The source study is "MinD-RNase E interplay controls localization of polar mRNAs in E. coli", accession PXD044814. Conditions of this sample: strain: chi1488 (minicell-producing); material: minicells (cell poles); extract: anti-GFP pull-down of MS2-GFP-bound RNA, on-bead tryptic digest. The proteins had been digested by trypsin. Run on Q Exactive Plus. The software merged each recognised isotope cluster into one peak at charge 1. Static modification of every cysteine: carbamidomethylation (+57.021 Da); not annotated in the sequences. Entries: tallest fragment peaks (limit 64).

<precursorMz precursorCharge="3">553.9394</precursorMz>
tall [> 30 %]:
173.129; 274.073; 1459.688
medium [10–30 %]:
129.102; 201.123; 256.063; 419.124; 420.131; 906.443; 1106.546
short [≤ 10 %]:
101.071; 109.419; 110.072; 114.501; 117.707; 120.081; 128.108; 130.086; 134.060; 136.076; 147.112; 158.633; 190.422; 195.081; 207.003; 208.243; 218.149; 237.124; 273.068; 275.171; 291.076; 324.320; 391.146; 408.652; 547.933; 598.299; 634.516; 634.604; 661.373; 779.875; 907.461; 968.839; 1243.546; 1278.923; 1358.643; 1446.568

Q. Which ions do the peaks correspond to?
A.
147.112: y1 +K
218.149: y2 +A
275.171: y3 +G
1358.643: y11
1459.688: y12 +T
779.875: y13^2 +V
201.123: b2 +TV
129.102: y1-18
130.086: y1-17
173.129: a2
547.933: p-18^3
120.081: F immonium
136.076: Y immonium

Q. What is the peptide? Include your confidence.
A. TVTYDFERLMEGAK
Posterior probability: 99%

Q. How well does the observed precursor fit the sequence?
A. Error in ppm: -0.6 (calculated m/z 553.9397).

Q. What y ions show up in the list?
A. y1, y2, y3, y11, y12 and y13.